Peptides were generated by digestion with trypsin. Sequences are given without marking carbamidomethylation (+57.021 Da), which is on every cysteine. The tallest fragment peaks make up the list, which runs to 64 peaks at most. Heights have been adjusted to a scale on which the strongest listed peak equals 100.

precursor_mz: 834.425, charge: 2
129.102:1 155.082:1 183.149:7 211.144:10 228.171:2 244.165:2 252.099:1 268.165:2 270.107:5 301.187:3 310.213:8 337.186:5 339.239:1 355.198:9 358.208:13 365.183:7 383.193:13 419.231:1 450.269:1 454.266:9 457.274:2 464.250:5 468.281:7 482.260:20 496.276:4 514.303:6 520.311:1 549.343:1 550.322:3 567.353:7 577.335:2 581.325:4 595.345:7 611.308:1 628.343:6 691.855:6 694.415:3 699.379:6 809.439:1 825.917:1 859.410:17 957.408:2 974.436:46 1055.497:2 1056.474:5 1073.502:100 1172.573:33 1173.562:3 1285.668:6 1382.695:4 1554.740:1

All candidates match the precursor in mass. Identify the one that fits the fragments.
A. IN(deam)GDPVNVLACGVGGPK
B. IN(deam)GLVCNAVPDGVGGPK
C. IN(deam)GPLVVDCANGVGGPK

Answer: C, IN(deam)GPLVVDCANGVGGPK. Number of matched b and y ions: 8 for A, 8 for B and 20 for C.

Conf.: very high
Identified fragments: 129.102 y1-18, 155.082 int. GP, 183.149 int. PL-28, 211.144 int. PL, 244.165 y2, 268.165 int. GPL, 270.107 int. N(deam)GP, 301.187 y3, 310.213 int. PLV, 355.198 a4, 358.208 y4, 365.183 b4-18, 383.193 b4, 457.274 y5, 468.281 a5, 496.276 b5, 514.303 y6, 567.353 a6, 577.335 b6-18, 595.345 b6, 611.308 y7-17, 628.343 y7, 691.855 y14^2+, 694.415 b7, 699.379 y8, 809.439 b8, 825.917 parent-17^2+, 859.410 y9, 957.408 y10-17, 974.436 y10, 1055.497 y11-18, 1056.474 y11-17, 1073.502 y11, 1172.573 y12, 1285.668 y13, 1382.695 y14, 1554.740 y16